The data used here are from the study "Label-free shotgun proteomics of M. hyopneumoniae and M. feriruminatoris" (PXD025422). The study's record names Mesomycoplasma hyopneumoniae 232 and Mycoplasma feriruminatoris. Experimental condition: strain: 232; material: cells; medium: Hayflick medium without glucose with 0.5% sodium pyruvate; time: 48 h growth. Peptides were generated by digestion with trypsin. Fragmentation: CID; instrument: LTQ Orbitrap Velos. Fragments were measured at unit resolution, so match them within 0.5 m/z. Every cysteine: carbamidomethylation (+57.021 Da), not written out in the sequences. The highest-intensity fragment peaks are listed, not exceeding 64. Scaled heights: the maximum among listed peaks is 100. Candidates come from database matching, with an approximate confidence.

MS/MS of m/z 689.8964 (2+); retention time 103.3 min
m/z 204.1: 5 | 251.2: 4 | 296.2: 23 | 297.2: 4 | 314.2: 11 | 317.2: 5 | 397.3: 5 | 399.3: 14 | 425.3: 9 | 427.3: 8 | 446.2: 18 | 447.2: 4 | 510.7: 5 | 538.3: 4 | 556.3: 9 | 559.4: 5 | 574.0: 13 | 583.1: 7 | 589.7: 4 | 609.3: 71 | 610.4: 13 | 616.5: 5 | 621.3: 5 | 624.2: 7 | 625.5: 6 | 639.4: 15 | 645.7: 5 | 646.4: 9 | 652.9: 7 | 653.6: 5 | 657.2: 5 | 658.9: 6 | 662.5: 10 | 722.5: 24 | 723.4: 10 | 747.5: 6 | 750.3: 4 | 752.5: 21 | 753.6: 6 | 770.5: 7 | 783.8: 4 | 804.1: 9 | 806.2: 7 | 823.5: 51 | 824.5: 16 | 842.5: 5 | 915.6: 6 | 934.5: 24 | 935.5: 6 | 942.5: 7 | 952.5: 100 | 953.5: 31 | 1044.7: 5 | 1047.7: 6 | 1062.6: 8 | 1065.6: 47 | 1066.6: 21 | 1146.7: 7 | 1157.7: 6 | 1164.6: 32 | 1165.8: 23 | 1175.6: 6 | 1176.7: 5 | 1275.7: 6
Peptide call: LTVIETLYELGK (99%)
Molecular formula: C64H107N13O20 | Share of listed intensity explained: 79% | Backbone bonds with an ion: 9 of 11 | Protein: P97 cilium adhesin paralog (mhp271, Q601D1) | Residues: 610-621 | Neutral mass: 1377.778 Da
Annotation: {"204.1": "y2", "317.2": "y3", "446.2": "y4", "609.3": "y5", "722.5": "y6", "823.5": "y7", "952.5": "y8", "1065.6": "y9", "1164.6": "y10", "314.2": "b3", "427.3": "b4", "556.3": "b5", "770.5": "b7", "1062.6": "b9", "1175.6": "b10", "934.5": "y8-H2O", "1047.7": "y9-H2O", "1146.7": "y10-H2O", "574.0": "y10-H2O^2", "296.2": "b3-H2O", "538.3": "b5-H2O", "639.4": "b6-H2O", "752.5": "b7-H2O", "915.6": "b8-H2O", "1157.7": "b10-H2O", "399.3": "a4", "447.2": "y4+i", "610.4": "y5+i", "723.4": "y6+i", "753.6": "b7-H2O+i", "824.5": "y7+i", "953.5": "y8+i", "1066.6": "y9+i", "1165.8": "y10+i"}